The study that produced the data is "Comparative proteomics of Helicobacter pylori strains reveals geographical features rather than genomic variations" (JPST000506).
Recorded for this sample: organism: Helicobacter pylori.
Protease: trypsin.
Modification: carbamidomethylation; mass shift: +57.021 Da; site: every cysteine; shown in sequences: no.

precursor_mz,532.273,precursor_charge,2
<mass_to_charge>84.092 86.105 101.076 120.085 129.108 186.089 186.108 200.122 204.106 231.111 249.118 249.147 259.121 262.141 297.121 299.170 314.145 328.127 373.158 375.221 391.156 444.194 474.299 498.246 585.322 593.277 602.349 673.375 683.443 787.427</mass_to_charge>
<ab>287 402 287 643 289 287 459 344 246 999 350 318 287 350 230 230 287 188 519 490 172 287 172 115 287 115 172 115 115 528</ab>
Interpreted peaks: y7 787.427 | b3-H2O 373.158 | y3 375.221 | a2 249.118 | y2 262.141 | NAQ internal 314.145 | b4-H2O 444.194 | y5-NH3 585.322 | AQV internal 299.170 | b3 391.156 | y4 474.299 | y5 602.349 | y6 673.375
Match: EFNAQVIDK (99%)
PTMs: none
Chemical formula: C47H74N12O16
Calculated mass: 1062.5346 Da
Bond coverage: 6 of 8
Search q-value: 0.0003
Organism: Helicobacter pylori
Precursor neutral mass: 1062.531 Da
Residues whose order the peaks leave open: E1-F2, D8-K9